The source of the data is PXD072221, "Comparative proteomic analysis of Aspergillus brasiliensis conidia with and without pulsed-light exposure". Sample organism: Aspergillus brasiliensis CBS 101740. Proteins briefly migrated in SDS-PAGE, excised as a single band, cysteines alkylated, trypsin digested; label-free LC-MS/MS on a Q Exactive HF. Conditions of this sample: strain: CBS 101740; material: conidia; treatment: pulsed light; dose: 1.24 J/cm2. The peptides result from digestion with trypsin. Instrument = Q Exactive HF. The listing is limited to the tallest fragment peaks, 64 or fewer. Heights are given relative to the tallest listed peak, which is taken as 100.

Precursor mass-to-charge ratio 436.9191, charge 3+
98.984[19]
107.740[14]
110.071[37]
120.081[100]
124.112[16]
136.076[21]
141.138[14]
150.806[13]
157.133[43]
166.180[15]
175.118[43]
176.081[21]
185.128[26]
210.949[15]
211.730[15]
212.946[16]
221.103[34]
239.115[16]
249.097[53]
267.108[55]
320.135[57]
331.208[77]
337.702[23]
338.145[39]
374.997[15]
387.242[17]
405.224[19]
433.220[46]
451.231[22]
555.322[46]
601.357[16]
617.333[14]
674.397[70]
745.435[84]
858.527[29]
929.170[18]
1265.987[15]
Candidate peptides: {"EHALLARNTGVK": "90%"}
Modified residues: none
Chemical formula: C56H97N19O17
Precursor error: +3.4 ppm
Backbone bonds with an ion: 5 of 11
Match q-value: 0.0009
Source protein: Elongation factor 1-alpha (ASPBRDRAFT_191107, A0A1L9V1J5)
Location: 413-424
What each peak is:
674.40  y6
337.70  y6^2+
745.44  y7
858.53  y8
267.11  b2
338.15  b3
451.23  b4
249.10  b2-18
320.14  b3-18
433.22  b4-18
239.12  a2
157.13  int(AL-28)
185.13  int(AL)
110.07  H immonium